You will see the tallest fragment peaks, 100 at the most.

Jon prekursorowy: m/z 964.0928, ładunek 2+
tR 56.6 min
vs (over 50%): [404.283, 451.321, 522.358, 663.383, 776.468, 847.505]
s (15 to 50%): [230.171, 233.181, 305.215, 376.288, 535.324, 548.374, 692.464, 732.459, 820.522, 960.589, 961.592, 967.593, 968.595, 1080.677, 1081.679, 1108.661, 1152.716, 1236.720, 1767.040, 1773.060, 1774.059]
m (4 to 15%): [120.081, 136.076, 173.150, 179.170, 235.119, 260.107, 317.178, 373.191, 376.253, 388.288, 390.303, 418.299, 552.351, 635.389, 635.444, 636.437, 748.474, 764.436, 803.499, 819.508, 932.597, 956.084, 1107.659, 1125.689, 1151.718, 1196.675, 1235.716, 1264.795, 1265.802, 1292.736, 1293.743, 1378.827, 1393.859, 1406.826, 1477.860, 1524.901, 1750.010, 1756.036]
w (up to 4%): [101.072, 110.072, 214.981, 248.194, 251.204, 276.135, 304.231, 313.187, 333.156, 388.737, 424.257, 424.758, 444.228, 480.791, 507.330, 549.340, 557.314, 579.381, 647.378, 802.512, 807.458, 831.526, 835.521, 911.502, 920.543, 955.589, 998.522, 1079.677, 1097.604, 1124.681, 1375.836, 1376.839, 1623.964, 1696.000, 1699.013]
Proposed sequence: [TMTpro]-VMQLALFQGIAK[TMTpro]
Posterior probability: 99%
Modified residues: a TMTpro tag on the N-terminus and a TMTpro tag on K12
Theoretical neutral mass: 1926.1622 Da
Precursor error: +4.6 ppm
Share of listed intensity explained: 66%
Bond coverage: 11 of 11
Neutral mass: 1926.171 Da
Fragment assignments: 101.072 -> imm(Q), 120.081 -> imm(F), 260.107 -> int(MQ), 276.135 -> int(FQ), 305.215 -> cleaved tag, 313.187 -> int(QLA), 333.156 -> int(FQG), 373.191 -> int(MQL), 376.288 -> a1, 404.283 -> b1, 444.228 -> int(MQLA), 451.321 -> y1, 507.330 -> a2, 522.358 -> y2, 535.324 -> b2, 635.389 -> a3, 635.444 -> y3, 663.383 -> b3, 692.464 -> y4, 748.474 -> a4, 776.468 -> b4, 803.499 -> y5-NH3, 819.508 -> a5, 820.522 -> y5, 847.505 -> b5, 932.597 -> a6, 960.589 -> b6, 961.592 -> b6 13C, 967.593 -> y6, 968.595 -> y6 13C, 1080.677 -> y7, 1081.679 -> y7 13C, 1107.659 -> b7, 1151.718 -> y8, 1235.716 -> b8, 1264.795 -> y9, 1292.736 -> b9, 1375.836 -> y10-NH3, 1376.839 -> y10-NH3 13C

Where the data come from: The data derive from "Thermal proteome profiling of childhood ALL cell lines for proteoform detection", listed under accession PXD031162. Sample species: Homo sapiens. Experimental condition: material: cells; health: childhood B cell precursor acute lymphoblastic leukemia; extract: soluble protein after heat treatment; fraction: 56. The sample was digested using trypsin. Spectra from Q Exactive HF, fragmentation method HCD.